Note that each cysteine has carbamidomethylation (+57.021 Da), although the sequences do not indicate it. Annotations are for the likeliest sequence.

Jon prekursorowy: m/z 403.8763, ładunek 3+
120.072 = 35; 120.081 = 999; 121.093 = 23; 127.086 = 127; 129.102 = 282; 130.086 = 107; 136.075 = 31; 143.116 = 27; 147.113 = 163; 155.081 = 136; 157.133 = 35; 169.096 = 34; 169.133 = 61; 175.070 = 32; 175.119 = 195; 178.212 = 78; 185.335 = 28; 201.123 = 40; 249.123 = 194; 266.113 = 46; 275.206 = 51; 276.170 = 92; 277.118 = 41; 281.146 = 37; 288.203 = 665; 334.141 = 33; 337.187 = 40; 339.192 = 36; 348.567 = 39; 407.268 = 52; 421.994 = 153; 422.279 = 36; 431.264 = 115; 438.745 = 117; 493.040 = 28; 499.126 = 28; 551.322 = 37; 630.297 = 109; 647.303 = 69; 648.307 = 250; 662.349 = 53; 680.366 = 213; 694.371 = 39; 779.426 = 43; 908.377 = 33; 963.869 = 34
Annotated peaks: 147.113 y_1 +K | 275.206 y_2 +K | 422.279 y_3 +F | 551.322 y_4 +E | 680.366 y_5 +E | 779.426 y_6 +V | 438.745 y_7^2 +P | 277.118 b_2 +FE | 334.141 b_3 +G | 129.102 y_1-H2O | 130.086 y_1-NH3 | 662.349 y_5-H2O | 249.123 a_2 | 127.086 GP-CO internal | 155.081 GP internal | 276.170 FK internal | 120.081 imm. F
Match: FEGPVEEFKK (near certain, 99%)
Precursor error: -0.6 ppm
Intensity explained: 53%
Backbone bonds with an ion: 8 of 9
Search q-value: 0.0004
From protein: Uncharacterized protein LOC113495265 isoform X1 (LOC113495265, A0A7E5VN16)
Location: 1220-1229
Taxon: Trichoplusia ni
Observed mass: 1208.607 Da
Stretches of unproven order: F1-E2

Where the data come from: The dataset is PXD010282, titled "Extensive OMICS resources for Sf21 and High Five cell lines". Species listed for the study: Spodoptera frugiperda and Trichoplusia ni. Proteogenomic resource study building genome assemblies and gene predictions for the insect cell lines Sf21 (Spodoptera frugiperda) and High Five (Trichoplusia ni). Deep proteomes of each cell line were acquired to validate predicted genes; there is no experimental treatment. Recorded for this sample: strain: High Five; material: cells; extract: tryptic peptides, high pH reversed-phase prefractionated; method: MaxQuant Andromeda peak list, HCD FTMS. Proteins were digested with trypsin. Fragments with a clear isotope pattern were recalculated as singly charged ions.